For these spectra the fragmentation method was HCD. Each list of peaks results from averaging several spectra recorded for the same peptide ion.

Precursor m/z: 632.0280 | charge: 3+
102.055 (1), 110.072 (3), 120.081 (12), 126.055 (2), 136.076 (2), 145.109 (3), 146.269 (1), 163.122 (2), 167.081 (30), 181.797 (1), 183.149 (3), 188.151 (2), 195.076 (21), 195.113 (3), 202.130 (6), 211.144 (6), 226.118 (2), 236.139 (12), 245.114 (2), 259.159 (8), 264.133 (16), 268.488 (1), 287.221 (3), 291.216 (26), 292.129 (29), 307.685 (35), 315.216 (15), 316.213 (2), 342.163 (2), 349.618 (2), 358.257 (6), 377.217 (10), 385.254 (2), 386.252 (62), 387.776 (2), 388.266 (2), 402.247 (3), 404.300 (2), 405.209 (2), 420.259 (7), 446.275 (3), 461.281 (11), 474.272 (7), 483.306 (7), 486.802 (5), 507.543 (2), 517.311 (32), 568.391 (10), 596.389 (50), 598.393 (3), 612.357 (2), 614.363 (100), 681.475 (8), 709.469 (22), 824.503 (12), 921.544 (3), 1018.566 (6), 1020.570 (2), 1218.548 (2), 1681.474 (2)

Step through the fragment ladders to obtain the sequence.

Precursor m/z = 632.0280, charge = 3+, neutral mass = 1893.062 Da.

We read the y series from the C-terminus, starting from water plus a proton (19.018):
y1 291.216: +272.198 = K(+144.10)
y2 420.259: +129.043 = E
y3 517.311: +97.052 = P
y4 614.363: +97.052 = P
y6 824.503: +210.140 = a gap consistent with L/I + P
y7 921.544: +97.041 = P
The gap from the last y ion to the whole peptide (MH+) is 972.53, which corresponds to a stretch of undetermined residues

Stepping through the b ions from the N-terminus, beginning from a proton (1.007):
b1 202.130: +201.123 = G with the terminal +144.10
b2 315.216: +113.086 = L/I
b3 386.252: +71.036 = A
b4 483.306: +97.054 = P
b5 596.389: +113.083 = L/I
b6 709.469: +113.080 = L/I

Between the cleavages of b 709.469 and y 921.544, by the precursor mass: 264.06 = a stretch of undetermined residues

The steps fix [+144.1021]-GLAPLL<gap 264.06>P<gap 210.140>PPEK[+144.1021], where a mass stands for residues that they leave open. I and L are not distinguished.

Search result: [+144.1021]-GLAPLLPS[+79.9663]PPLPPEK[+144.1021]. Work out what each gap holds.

264.06 Da is PS[+79.9663], whose residues add up to 264.051.
210.140 Da is PL, whose residues add up to 210.137.
Peptide mass: 1893.062 Da (calculated).

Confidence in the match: 0.99
Identified fragments:
102.055,imm(E)
145.109,intact tag
183.149,int PL-28
195.113,int PP
202.130,b1
211.144,int PL
259.159,y3^2
287.221,a2
291.216,y1
307.685,y4^2
315.216,b2
316.213,b2 isotope
358.257,a3
386.252,b3
402.247,y2-18
420.259,y2
461.281,y7^2
483.306,b4
517.311,y3
568.391,a5
596.389,b5
614.363,y4
681.475,a6
709.469,b6
824.503,y6
921.544,y7